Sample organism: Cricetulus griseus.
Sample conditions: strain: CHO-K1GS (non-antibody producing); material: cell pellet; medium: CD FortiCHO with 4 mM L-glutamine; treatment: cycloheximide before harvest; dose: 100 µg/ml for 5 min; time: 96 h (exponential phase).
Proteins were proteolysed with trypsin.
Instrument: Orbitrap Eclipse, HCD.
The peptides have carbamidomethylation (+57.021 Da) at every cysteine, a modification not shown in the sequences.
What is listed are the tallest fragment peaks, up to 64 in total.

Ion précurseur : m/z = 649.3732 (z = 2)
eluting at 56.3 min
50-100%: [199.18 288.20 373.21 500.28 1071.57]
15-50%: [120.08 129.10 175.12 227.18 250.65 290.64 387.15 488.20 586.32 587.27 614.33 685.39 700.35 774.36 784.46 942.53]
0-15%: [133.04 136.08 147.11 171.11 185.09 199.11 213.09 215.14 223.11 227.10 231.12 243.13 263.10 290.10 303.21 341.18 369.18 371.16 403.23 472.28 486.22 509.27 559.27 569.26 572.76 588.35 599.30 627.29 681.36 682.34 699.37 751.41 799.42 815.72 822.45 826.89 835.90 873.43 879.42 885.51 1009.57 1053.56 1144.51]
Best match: LLEGTVVNVPEK [confident, 99%]
Modified residues: none; Molecular formula: C58H100N14O19; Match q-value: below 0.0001; Measured neutral mass: 1296.732 Da; Order not shown by the fragments: P10-E11
Explained peaks: y1-H2O 129.10 | y1 147.11 | a2 199.18 | b2 227.18 | y3 373.21 | y4 472.28 | y5 586.32 | y6 685.39 | y7 784.46 | y8 885.51 | y9 942.53 | y10-H2O 1053.56 | y10 1071.57
Apparently also in the isolation window: TPSSDVLVFDYTKHPAKPDPSGECNPDLR (5+, m/z 649.32): y1 175.12 | b2 199.11 | y2 288.20 | y3 403.23 | b5 488.20 | y4 500.28 | b6 587.27 | y5 614.33 | b7 700.35 | y6 774.36 | b8 799.42 | y10 1144.51